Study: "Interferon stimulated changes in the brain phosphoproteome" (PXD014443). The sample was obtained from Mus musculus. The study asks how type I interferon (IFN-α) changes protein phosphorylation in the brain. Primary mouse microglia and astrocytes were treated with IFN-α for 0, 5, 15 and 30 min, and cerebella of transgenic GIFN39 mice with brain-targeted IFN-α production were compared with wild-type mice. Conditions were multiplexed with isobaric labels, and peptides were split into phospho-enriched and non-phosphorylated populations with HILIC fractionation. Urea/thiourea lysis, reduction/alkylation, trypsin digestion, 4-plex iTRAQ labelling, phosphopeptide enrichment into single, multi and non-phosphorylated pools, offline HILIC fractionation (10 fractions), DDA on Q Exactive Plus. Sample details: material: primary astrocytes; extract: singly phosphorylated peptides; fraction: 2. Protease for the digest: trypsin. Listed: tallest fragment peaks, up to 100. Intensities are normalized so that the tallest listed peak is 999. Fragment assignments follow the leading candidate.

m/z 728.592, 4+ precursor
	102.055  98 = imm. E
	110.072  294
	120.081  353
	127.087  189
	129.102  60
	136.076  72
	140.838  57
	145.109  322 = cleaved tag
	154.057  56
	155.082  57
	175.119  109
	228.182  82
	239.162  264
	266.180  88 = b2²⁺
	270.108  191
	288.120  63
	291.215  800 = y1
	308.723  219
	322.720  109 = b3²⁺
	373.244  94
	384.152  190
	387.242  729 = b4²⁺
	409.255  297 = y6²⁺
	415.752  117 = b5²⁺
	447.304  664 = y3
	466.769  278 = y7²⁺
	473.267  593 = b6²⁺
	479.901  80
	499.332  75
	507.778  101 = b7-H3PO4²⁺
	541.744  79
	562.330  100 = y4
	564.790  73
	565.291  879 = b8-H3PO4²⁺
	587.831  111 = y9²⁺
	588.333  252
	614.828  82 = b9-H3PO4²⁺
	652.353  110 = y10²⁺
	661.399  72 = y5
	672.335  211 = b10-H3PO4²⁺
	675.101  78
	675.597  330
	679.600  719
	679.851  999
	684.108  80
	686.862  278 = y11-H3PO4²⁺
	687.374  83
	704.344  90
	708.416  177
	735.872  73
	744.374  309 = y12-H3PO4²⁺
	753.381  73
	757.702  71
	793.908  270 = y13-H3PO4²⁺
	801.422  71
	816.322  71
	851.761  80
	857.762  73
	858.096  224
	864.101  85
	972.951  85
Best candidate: [+144.1021]-NK[+144.1021]LEGDS[+79.9663]DVDS[+79.9663]ELEDRVDGVK[+144.1021] [secure, 99%]
Modified residues: an iTRAQ 4-plex tag on the N-terminus, an iTRAQ 4-plex tag on K2, phosphorylation on S7, phosphorylation on S11 and an iTRAQ 4-plex tag on K21; Share of listed intensity explained: 51%; Bond coverage: 13 of 20; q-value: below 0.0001; Protein: Unconventional myosin-XVIIIa (Myo18a, Q9JMH9); Residues: 1960-1980; Protein's organism: Mus musculus; Observed mass: 2910.339 Da; Stretches of unproven order: N1-K2, S7-S11, L13-E14, G19-V20